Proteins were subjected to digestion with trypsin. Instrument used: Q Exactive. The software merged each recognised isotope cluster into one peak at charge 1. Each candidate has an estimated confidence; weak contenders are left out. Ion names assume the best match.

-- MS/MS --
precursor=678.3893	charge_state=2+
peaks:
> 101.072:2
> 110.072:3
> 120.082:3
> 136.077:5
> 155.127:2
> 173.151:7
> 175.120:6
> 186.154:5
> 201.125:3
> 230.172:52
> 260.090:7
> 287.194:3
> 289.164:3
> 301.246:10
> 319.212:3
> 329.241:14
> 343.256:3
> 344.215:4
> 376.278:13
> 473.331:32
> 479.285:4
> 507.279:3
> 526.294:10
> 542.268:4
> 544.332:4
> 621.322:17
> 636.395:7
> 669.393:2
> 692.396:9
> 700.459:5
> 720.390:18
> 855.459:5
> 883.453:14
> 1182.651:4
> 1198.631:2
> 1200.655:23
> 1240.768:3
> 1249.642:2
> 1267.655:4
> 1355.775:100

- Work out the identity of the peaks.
  1355.775 [precursor], 230.172 [cleaved tag], 473.331 [y2], 720.390 [b5], 621.322 [b4], 883.453 [b6], 376.278 [y1], 692.396 [a5], 636.395 [y3], 136.077 [immonium Y], 855.459 [a6], 344.215 [b2], 479.285 [a3], 507.279 [b3], 287.194 [b1], 669.393 [precursor-18^2+]

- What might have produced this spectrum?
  {"[TMT6plex]-GGYNVYPK[TMT6plex]": 0.99}

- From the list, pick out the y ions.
  y1, y2 and y3.

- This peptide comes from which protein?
  Acyl-CoA synthetase (H16_A2978, Q0K7G7), residues 465 to 472 (shared; other genes: 1).

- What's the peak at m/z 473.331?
  m/z 473.331 is assigned as y2, that is, the last 2 residues (PK), charge 1+.

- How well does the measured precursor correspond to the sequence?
  Theory gives m/z 678.3898; the error is then -0.8 ppm.